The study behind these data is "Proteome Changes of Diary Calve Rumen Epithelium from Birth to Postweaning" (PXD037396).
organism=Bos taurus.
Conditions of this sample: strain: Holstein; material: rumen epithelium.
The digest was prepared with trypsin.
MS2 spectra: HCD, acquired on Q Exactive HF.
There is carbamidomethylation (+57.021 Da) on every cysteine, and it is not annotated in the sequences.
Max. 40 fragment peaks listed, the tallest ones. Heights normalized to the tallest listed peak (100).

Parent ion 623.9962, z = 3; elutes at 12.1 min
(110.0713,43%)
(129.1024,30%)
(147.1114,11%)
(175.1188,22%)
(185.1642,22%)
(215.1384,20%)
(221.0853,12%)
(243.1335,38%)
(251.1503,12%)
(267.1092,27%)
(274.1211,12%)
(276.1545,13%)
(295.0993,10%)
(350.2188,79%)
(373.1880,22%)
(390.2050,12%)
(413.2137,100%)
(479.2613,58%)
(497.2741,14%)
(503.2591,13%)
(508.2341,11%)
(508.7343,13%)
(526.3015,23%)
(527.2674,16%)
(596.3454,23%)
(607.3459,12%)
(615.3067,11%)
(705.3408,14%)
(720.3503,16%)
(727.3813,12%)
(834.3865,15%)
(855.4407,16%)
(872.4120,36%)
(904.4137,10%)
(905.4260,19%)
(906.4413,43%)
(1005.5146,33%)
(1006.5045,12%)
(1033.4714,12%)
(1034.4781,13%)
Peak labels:
* 110.0713 = H immonium
* 175.1188 = y1
* 390.2050 = y4
* 527.2674 = y5
* 727.3813 = y7
* 855.4407 = y8
Proposed peptide: KLQESTQTVQSLHGSAR [0.90]
Modifications: none
Chemical formula: C77H132N26O28
Matched intensity: 13%
Bonds covered: 5 of 16
From protein: Serine/threonine-protein kinase MRCK beta (CDC42BPB, E1BP72)
Protein positions: 460-476
Taxon: Bos taurus
Measured neutral mass: 1868.967 Da
Order not shown by the fragments: K1-V9, S11-L12, G14-A16